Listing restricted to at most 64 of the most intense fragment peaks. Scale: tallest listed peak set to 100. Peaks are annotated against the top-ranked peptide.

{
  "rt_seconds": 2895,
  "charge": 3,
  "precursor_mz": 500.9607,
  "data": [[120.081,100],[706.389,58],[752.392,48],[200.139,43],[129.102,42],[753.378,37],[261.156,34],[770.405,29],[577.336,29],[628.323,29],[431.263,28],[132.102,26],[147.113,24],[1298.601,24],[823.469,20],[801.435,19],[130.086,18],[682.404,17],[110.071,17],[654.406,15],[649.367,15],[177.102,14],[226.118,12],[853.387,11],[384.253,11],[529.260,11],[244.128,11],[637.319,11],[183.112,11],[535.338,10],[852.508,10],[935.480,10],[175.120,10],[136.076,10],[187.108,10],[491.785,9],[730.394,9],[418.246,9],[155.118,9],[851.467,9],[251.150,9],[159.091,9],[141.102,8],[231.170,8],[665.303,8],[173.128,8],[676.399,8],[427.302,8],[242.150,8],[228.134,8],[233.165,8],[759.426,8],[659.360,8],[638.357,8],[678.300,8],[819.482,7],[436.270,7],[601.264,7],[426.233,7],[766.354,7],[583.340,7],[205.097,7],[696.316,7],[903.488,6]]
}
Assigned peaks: 147.11 (y1) | 261.16 (y2) | 431.26 (y4) | 649.37 (y6) | 706.39 (y7) | 819.48 (y8) | 436.27 (b4) | 535.34 (b5) | 682.40 (b6) | 852.51 (b8) | 129.10 (y1-H2O) | 130.09 (y1-NH3) | 244.13 (y2-NH3) | 418.25 (b8-NH3++) | 491.79 (b9-NH3++) | 654.41 (a6) | 242.15 (internal-AGI) | 110.07 (H immonium) | 120.08 (F immonium)
Best candidate: GKHLVFLGFAGINK (0.99)
Modifications: none
Molecular formula: C72H113N19O16
Matched intensity: 42%
Source protein: Alpha-galactosidase (SMACR_05810, A0A8S8ZLT1)
Residues: 233-246
Organism: Sordaria macrospora

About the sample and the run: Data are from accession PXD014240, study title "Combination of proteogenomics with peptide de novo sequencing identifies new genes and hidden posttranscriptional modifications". The sample was obtained from Sordaria macrospora. Sample details: strain: R19027 (wild type); genotype: wild type; genome: PRJNA391581; material: mycelium; time: 7 days; medium: BMM liquid medium; method: trypsin digestion, pH 8. Protein cleavage by trypsin.